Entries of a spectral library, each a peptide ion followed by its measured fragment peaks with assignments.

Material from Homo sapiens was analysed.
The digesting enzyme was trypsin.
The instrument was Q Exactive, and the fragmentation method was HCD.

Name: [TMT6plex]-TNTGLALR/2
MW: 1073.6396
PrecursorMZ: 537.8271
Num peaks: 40
116.071 8
156.113 8
157.134 7 int LA-CO
158.092 19 y1-NH3+
175.119 100 y1+
176.160 7
178.186 19
185.129 7 int LA
230.170 35 whole tag
248.181 5
271.177 20 y2-NH3+
288.203 9 y2+
293.164 8
303.224 7 a1+
331.219 10 b1+
342.214 10 y3-NH3+
359.240 6 y3+
376.276 7
445.262 8 b2+
515.815 22
518.315 6 a3+
528.823 15 prec-H2O++
529.315 12 prec-NH3++
529.347 11 y5+
546.310 8 b3+
603.332 63 b4+
630.394 10 y6+
688.421 26 a5+
716.416 73 b5+
744.438 19 y7+
759.457 11 a6+
787.453 79 b6+
845.485 21
872.496 7
899.498 12
900.538 11 b7+
916.522 99
918.543 5
919.531 26
920.529 40
Confidence: firm, 99%

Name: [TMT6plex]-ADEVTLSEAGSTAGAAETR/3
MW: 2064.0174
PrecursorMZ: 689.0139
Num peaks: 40
102.055 16 imm(E)
158.093 10 y1-NH3+
171.077 13 int ST-H2O
175.119 31 y1+
178.190 37
183.113 16
187.144 10
189.087 9 int ST
199.072 13 int SE-H2O
217.082 23 int SE
230.171 16 whole tag
259.140 15 y2-NH3+
276.167 54 y2+
284.161 32
364.196 33
373.201 17
416.235 24 b2+
420.738 15
464.254 25
476.247 19 y4+
517.283 9 a3+
528.775 9
545.278 79 b3+
604.306 69 y6+
616.352 14 a4+
644.347 100 b4+
675.343 49 y7+
701.368 15
727.384 83 b5-H2O+
745.395 99 b5+
776.391 25 y8+
840.470 10 b6-H2O+
858.479 32 b6+
863.423 20 y9+
920.444 57 y10+
927.501 31 b7-H2O+
945.510 14 b7+
991.482 23 y11+
1075.555 13
1208.558 9
Confidence: firm, 99%

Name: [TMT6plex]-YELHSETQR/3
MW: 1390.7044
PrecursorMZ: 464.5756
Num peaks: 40
110.071 80 imm(H)
136.076 4 imm(Y)
158.092 5 y1-NH3+
175.119 18 y1+
178.184 6
178.191 14
217.082 4 int SE
225.098 4 int HS
230.114 5 int TQ
230.170 11 whole tag
248.181 5
251.151 3 int LH
268.141 3
269.124 4
286.151 6 y2-NH3+
303.178 3 y2+
365.239 8 a1+
370.177 8 y6-H2O++
372.716 6
379.183 7 y6++
386.714 4 b4++
387.199 4 y3-NH3+
393.234 19 b1+
404.226 15 y3+
421.225 3 b5-H2O++
430.230 2 b5++
458.573 4 prec-H2O+++
471.749 3
485.745 3 b6-H2O++
494.283 22 a2+
494.753 3 b6++
522.277 100 b2+
527.266 3
533.269 11 y4+
602.291 5 y5-H2O+
607.367 17 a3+
620.301 57 y5+
630.285 4
635.362 41 b3+
757.361 10 y6+
Confidence: firm, 99%

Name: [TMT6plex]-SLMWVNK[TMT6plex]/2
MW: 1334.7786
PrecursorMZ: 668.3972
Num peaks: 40
120.081 11
136.076 14
175.119 9
176.160 7
178.184 9
178.191 27
188.160 8
230.171 100 whole tag
231.098 9
248.181 8
289.208 12 a1+
317.203 33 b1+
349.244 6
376.277 32 y1+
402.292 18 a2+
430.287 33 b2+
477.324 10
490.320 32 y2+
492.267 14
533.332 8 a3+
559.293 8
561.328 56 b3+
589.388 27 y3+
606.367 10
678.367 13
719.412 14 a4+
747.407 34 b4+
771.373 21
775.468 22 y4+
846.475 23 b5+
884.456 11
906.506 19 y5+
960.516 7 b6+
961.504 7
978.527 7
1019.591 9 y6+
1106.624 11
1177.662 22
1180.667 12
1181.667 16
Confidence: firm, 99%